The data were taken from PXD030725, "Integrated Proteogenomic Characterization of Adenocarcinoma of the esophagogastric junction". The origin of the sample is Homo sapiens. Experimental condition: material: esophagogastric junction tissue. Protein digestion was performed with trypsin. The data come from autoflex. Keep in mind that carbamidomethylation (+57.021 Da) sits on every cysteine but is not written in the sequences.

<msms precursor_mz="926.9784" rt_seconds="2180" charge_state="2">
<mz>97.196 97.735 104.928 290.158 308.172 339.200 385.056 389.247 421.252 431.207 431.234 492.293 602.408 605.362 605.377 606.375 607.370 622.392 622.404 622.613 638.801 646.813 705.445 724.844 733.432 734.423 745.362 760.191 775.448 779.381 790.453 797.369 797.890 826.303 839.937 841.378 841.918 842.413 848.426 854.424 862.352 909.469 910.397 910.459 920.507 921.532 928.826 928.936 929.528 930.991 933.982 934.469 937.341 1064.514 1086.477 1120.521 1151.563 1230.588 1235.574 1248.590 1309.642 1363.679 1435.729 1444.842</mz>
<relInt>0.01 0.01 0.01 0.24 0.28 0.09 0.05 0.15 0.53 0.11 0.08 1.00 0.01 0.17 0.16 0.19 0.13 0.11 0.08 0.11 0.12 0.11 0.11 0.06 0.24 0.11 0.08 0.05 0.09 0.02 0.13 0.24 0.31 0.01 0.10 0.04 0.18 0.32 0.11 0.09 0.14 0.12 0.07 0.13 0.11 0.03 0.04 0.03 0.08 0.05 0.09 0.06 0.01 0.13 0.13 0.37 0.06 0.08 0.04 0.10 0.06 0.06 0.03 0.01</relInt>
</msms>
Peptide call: AVHLALQGESSSEHFLK
Est. probability: 99%
Modifications: none
Precursor mass error: -3.1 ppm
Bonds covered: 9 of 16
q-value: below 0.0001
Protein match: ADP-ribosylhydrolase ARH3 (ADPRS, Q9NX46)
Location: 197-213
Taxon: Homo sapiens
Precursor neutral mass: 1851.942 Da
Cleavage: one end was not made by the enzyme
Fragment ions: [(290.158, "b3-H2O"), (308.172, "b3"), (421.252, "b4"), (492.293, "b5"), (605.377, "b6"), (646.813, "b13-NH3++"), (705.445, "a7"), (733.432, "b7"), (790.453, "b8"), (841.918, "y15++"), (842.413, "y15++ M+1"), (934.469, "y8"), (1120.521, "y10"), (1230.588, "y11-H2O"), (1248.590, "y11"), (1309.642, "b13")]